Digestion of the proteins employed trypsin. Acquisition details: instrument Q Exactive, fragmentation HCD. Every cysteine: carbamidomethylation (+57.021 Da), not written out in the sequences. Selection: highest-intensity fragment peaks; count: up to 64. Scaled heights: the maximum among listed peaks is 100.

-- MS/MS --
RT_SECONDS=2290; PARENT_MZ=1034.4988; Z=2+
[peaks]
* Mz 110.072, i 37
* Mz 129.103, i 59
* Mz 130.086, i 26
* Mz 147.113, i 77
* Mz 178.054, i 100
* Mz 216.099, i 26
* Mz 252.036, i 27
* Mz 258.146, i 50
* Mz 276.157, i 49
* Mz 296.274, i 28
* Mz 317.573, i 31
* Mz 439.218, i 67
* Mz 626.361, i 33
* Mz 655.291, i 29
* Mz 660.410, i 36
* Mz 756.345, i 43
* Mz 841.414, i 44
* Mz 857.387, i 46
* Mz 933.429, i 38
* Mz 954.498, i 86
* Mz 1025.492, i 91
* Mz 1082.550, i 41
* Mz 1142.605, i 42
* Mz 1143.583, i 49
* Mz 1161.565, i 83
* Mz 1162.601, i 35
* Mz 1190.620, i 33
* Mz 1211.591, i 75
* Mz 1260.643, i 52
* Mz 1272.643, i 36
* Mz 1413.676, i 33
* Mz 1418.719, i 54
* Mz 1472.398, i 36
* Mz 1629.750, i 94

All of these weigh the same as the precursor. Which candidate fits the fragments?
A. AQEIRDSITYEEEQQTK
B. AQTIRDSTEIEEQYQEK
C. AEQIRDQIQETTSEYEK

Final answer: C, AEQIRDQIQETTSEYEK.

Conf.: 99%
Annotated peaks: {"y1+": 147.113, "y2+": 276.157, "y3+": 439.218, "y5+": 655.291, "y6+": 756.345, "y7+": 857.387, "b7+": 841.414, "b8+": 954.498, "b9+": 1082.550, "b10+": 1211.591, "b12+": 1413.676, "b14+": 1629.750, "y1-H2O+": 129.103, "y1-NH3+": 130.086, "y2-H2O+": 258.146, "prec-H2O++": 1025.492}